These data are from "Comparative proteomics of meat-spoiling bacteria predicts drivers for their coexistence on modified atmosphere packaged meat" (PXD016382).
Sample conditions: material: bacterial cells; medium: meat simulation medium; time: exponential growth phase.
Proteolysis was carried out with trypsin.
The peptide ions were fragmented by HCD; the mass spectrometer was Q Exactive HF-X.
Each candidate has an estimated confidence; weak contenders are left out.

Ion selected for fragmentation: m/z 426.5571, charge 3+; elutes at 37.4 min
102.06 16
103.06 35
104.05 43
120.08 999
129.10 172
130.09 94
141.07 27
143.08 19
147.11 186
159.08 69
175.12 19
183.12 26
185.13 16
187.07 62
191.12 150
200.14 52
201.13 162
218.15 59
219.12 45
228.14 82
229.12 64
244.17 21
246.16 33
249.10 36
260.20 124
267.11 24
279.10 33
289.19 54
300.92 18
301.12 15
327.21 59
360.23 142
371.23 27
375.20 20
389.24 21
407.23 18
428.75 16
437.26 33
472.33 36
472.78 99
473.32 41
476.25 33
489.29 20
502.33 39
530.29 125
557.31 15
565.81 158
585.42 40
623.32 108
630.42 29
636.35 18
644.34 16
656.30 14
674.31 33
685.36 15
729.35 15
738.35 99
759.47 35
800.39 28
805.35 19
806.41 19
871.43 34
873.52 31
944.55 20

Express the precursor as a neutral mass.
1276.649 Da; that is (m/z − 1.00728) times 3.

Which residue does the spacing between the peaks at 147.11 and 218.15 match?
Taking the difference yields 71.04, in agreement with alanine (A), residue mass 71.04.

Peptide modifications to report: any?
No.

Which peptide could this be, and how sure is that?
  DLDKDSMIAAAK - confident, 99%

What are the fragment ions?
y1 = 147.11 | y2 = 218.15 | y3 = 289.19 | y4 = 360.23 | y5 = 473.32 | y8 = 806.41 | b2 = 229.12 | b6 = 674.31 | b7 = 805.35 | y1-H2O = 129.10 | y1-NH3 = 130.09 | y2-H2O = 200.14 | b6-H2O = 656.30 | a2 = 201.13 | internal IAAA = 327.21 | imm(M) = 104.05
Further peaks fit a co-eluting peptide: FADANEKLEIK [z=3] - b2 = 219.12 | y2 = 260.20 | y3 = 389.24 | y4 = 502.33 | y5 = 630.42 | y6 = 759.47 | y8 = 944.55